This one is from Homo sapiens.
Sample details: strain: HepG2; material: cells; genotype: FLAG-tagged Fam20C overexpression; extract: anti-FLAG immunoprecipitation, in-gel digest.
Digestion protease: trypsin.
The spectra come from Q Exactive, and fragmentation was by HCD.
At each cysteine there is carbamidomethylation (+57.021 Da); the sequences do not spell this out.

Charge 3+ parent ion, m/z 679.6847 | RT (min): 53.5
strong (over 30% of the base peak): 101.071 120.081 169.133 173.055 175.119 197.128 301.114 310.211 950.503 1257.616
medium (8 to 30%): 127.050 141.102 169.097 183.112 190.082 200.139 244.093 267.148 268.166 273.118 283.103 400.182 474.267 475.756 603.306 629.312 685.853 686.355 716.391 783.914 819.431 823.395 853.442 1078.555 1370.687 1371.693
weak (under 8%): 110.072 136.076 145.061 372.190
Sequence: no confident match
Precursor neutral mass: 2036.032 Da